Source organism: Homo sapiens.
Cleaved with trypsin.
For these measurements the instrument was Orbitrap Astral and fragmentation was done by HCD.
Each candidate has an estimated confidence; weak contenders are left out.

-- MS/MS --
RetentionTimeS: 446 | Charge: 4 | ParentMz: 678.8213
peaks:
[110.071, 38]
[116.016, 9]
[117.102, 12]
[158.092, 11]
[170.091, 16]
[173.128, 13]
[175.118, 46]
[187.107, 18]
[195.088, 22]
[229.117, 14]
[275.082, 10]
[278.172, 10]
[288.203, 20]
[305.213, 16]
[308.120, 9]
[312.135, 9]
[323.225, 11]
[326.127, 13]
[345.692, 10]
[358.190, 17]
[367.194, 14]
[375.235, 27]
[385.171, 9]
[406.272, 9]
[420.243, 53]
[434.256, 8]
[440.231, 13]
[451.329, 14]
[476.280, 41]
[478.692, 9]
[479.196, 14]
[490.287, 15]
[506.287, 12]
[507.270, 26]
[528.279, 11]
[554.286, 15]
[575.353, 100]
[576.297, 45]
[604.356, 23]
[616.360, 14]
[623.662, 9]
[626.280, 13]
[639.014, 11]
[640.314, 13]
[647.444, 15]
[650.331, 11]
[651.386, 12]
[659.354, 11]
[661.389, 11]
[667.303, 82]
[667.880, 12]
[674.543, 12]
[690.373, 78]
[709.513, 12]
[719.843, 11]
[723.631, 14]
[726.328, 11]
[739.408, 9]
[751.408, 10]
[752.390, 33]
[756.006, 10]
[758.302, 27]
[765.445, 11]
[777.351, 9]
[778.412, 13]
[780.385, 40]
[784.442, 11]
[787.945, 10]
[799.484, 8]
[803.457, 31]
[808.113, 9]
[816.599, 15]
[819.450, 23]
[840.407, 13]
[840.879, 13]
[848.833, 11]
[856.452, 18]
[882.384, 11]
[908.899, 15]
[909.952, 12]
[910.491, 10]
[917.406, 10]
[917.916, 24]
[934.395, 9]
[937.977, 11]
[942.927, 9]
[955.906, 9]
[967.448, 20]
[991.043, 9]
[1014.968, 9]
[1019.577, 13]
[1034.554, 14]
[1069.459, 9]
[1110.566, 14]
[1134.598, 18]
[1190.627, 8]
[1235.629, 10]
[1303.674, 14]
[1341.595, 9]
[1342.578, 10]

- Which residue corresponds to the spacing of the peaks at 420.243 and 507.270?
  The gap amounts to 87.027; the matching residue is serine (S) at residue mass 87.032.

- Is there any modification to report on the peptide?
  Yes, this peptide has a TMTpro tag on the N-terminus, deamidation on N1, carbamidomethylation on C3 and carbamidomethylation on C6.

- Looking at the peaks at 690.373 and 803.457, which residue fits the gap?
  The interval measures 113.084 and matches leucine or isoleucine (L/I), residue mass 113.084.

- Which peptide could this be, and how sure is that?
  [TMTpro]-N[Deamidated]SC[Carbamidomethyl]IVC[Carbamidomethyl]NMGHSNTEIDVTSLR 99%

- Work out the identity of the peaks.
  {"175.118": "y1", "288.203": "y2", "375.235": "y3", "476.280": "y4", "575.353": "y5", "690.373": "y6", "345.692": "y6^2+", "803.457": "y7", "917.406": "y16^2+", "420.243": "b1", "507.270": "b2", "667.303": "b3", "780.385": "b4", "1341.595": "b9", "1069.459": "b16^2+", "158.092": "y1-17", "908.899": "y16-17^2+", "1014.968": "y18-17^2+", "882.384": "b13-17^2+", "752.390": "a4", "326.127": "internal MGH", "110.071": "H immonium", "305.213": "whole tag"}